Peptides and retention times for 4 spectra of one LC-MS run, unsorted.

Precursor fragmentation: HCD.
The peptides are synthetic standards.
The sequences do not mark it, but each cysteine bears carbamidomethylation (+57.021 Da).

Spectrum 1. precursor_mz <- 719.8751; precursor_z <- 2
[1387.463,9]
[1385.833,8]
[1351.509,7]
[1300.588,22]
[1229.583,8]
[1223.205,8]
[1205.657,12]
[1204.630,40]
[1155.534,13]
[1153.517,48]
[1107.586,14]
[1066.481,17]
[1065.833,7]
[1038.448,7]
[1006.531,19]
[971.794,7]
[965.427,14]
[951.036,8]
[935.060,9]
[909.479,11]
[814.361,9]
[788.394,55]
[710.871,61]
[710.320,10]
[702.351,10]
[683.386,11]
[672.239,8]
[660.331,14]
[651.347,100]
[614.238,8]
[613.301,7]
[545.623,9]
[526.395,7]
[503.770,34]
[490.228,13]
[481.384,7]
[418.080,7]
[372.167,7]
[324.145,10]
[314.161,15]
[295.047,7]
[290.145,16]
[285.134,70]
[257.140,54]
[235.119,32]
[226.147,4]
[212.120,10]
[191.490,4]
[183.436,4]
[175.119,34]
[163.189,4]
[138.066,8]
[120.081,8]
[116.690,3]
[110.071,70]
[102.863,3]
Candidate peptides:
* HPPTPPEPSGGLPR 99%
Peak annotations: y1 = 175.119, y7 = 683.386, y9 = 909.479, y10 = 1006.531, y10^2+ = 503.770, y11 = 1107.586, y12 = 1204.630, y13^2+ = 651.347, b2 = 235.119, b3-H2O = 314.161, parent-H2O^2+ = 710.871, imm H = 110.071
Eluted at 24.3 min

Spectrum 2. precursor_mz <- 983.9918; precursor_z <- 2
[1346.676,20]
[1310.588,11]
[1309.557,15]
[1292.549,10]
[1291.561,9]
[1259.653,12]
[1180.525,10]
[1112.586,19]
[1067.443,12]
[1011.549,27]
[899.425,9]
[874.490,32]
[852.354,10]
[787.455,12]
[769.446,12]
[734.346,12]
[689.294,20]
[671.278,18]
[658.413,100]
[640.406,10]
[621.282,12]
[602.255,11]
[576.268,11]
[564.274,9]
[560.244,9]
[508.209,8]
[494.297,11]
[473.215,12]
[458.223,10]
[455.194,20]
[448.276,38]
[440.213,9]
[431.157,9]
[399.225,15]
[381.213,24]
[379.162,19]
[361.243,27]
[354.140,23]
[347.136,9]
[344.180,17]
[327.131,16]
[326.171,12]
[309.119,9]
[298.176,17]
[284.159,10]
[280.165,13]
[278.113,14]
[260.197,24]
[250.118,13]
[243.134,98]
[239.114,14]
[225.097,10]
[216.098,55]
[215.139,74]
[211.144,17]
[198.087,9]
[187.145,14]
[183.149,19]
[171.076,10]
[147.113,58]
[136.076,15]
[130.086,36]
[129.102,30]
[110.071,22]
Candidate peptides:
* LETNYSFTHSEPLSTIK 99%
Peak annotations: y1 = 147.113, y2 = 260.197, y3 = 361.243, y4 = 448.276, y6 = 658.413, y7 = 787.455, y8 = 874.490, y9 = 1011.549, y10 = 1112.586, y11 = 1259.653, y12 = 1346.676, b2 = 243.134, b3 = 344.180, b4 = 458.223, b5 = 621.282, b10 = 1180.525, b11 = 1309.557, y1-H2O = 129.102, y1-NH3 = 130.086, y6-H2O = 640.406, y7-H2O = 769.446, b3-H2O = 326.171, b4-H2O = 440.213, b11-H2O = 1291.561, b11-NH3 = 1292.549, a2 = 215.139, internal PL-CO = 183.149, internal TN-H2O = 198.087, internal PL = 211.144, internal TN = 216.098, internal HS = 225.097, internal TH = 239.114, internal NY-CO = 250.118, internal NY = 278.113, internal PLS-H2O = 280.165, internal PLS = 298.176, internal HSE = 354.140, internal TNY = 379.162, internal PLST = 399.225, internal SFTH = 473.215, imm H = 110.071, imm Y = 136.076
Eluted at 35.6 min

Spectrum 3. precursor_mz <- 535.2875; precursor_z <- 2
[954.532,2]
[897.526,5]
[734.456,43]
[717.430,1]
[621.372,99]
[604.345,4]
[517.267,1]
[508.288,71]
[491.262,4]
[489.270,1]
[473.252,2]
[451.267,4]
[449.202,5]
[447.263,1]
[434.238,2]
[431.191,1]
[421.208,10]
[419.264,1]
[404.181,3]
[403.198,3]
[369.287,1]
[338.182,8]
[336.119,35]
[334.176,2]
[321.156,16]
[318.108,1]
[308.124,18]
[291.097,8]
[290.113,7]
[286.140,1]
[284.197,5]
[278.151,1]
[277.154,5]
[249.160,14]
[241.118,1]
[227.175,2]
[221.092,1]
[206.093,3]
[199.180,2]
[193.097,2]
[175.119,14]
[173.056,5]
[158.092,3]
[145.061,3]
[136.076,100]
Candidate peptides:
* DGYILGIYR 99%
Peak annotations: y1 = 175.119, y2 = 338.182, y3 = 451.267, y4 = 508.288, y5 = 621.372, y6 = 734.456, y7 = 897.526, y8 = 954.532, b2 = 173.056, b3 = 336.119, b4 = 449.202, y1-NH3 = 158.092, y2-NH3 = 321.156, y3-NH3 = 434.238, y4-NH3 = 491.262, y5-NH3 = 604.345, y6-NH3 = 717.430, b3-H2O = 318.108, b4-H2O = 431.191, a2 = 145.061, a3 = 308.124, a4 = 421.208, internal GY-CO = 193.097, internal IL-CO = 199.180, internal GY = 221.092, internal IL = 227.175, internal YI-CO = 249.160, internal YI = 277.154, internal ILG = 284.197, internal GYI = 334.176, internal GYIL = 447.263, imm Y = 136.076
Eluted at 44.3 min

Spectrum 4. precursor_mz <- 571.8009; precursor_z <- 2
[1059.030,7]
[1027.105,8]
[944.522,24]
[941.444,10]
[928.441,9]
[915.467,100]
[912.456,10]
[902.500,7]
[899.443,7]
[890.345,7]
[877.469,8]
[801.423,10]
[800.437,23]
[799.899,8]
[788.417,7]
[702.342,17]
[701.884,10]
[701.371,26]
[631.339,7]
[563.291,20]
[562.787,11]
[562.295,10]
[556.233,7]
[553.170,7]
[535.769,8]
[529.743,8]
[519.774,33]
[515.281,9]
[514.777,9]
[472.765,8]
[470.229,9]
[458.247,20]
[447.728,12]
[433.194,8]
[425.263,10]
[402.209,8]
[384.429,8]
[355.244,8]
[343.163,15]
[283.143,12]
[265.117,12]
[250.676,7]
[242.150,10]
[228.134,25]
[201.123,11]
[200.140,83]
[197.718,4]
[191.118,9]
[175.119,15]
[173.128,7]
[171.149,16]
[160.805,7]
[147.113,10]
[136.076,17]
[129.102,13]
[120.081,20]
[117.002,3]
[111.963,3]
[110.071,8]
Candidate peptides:
* NIDVEFHIR 99%
Peak annotations: y1 = 175.119, y3 = 425.263, y5 = 701.371, y6 = 800.437, y7 = 915.467, y8^2+ = 514.777, b2 = 228.134, b3 = 343.163, a2 = 200.140, parent-H2O^2+ = 562.787, parent-NH3^2+ = 563.291, imm H = 110.071, imm F = 120.081, y8^2+ M+1 = 515.281
Eluted at 36.2 min